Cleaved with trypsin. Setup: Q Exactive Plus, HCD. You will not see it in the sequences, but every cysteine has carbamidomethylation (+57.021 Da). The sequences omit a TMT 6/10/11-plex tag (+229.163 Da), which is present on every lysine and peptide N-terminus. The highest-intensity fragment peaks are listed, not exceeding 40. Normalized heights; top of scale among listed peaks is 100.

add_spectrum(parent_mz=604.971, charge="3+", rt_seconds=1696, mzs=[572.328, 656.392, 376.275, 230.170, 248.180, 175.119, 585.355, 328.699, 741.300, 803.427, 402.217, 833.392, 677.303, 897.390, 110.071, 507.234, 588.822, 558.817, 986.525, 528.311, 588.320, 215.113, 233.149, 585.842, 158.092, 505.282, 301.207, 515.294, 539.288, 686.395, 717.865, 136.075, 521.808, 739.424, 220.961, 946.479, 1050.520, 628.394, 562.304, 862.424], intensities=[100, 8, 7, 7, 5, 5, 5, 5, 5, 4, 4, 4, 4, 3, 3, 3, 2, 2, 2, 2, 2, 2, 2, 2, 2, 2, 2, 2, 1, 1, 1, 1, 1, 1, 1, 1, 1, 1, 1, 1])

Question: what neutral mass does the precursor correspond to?
The neutral mass is 1811.891 Da, from (m/z − 1.00728) × 3.

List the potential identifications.
1. LGANAM[Oxidation]LGVSM[Oxidation]ATCR: confident, 99%

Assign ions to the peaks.
ion	m/z
y1-NH3+	158.092
y1+	175.119
cleaved tag	230.170
y4+	507.234
b4+	585.355
a5+	628.394
b5+	656.392
y6-CH4SO+	677.303
b6-CH4SO+	739.424
y6+	741.300
b6+	803.427
y8-CH4SO+	833.392
y8+	897.390
y9-CH4SO+	946.479

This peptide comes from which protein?
Enolase (eno, A0A6P1ZJP1), residues 106 to 120.

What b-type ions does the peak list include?
b4, b5 and b6.

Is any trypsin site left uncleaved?
No.